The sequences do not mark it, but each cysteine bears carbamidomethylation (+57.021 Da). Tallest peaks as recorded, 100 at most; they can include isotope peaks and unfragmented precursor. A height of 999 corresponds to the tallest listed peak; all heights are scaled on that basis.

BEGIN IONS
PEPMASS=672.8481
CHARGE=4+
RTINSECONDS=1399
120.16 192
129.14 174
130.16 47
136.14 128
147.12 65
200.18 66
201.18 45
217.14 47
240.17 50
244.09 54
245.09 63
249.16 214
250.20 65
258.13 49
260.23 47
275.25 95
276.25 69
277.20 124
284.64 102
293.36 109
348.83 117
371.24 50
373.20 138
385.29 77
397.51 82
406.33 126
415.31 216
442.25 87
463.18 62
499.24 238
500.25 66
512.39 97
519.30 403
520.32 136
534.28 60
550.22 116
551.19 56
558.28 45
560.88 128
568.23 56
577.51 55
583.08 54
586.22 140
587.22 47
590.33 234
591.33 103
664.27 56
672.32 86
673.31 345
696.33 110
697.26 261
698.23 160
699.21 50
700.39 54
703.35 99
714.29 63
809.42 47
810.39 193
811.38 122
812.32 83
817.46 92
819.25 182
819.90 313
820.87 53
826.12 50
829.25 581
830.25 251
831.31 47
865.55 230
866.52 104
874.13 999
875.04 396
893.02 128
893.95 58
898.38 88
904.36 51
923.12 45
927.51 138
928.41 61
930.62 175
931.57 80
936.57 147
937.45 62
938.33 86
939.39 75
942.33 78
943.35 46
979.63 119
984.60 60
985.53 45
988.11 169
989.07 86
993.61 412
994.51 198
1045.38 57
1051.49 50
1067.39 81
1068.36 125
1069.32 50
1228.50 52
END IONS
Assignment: RGGGGGGSQDLPMRPVDFSNLAPFKK [confident]
Modifications: none
Chemical formula: C117H186N36O35S
Calculated monoisotopic mass: 2687.3602 Da
Precursor error: +1.1 ppm
Explained intensity: 51%
Bonds covered: 16 of 25
From protein: ATP-dependent RNA helicase p62 (Rm62, P19109)
Location: 219-244
Measured neutral mass: 2687.363 Da
Residues whose order the peaks leave open: R1-G3, P12-D17, P23-F24
Explained peaks: y1 (147.12) | y2 (275.25) | y4 (519.30) | y4^2 (260.23) | y5 (590.33) | y7 (817.46) | y9 (1051.49) | y15^2 (874.13) | y16^2 (930.62) | y17^2 (988.11) | b3^2 (136.14) | b5 (385.29) | b6 (442.25) | b7 (499.24) | b8 (586.22) | b9 (714.29) | b10 (829.25) | b10^2 (415.31) | b11 (942.33) | b17^2 (819.25) | b18^2 (893.02) | b19^2 (936.57) | b20^2 (993.61) | y2-NH3 (258.13) | b8-H2O (568.23) | b9-H2O (696.33) | b9-NH3 (697.26) | b17-H2O^2 (810.39) | b19-H2O^2 (927.51) | a8 (558.28) | y6 or b15-H2O^2 (703.35) | imm(F) (120.16) | b7 iso1 (500.25) | b8 iso1 (587.22) | y5 iso1 (591.33) | b10 iso1 (830.25) | b11 iso1 (943.35)

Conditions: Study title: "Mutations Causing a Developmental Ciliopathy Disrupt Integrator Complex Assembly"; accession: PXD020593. The study's record names Drosophila melanogaster and Homo sapiens. Conditions of this sample: strain: S2. Cleavage enzyme: trypsin. Spectrometer: Orbitrap Fusion. Fragment m/z values are accurate only to about 0.5.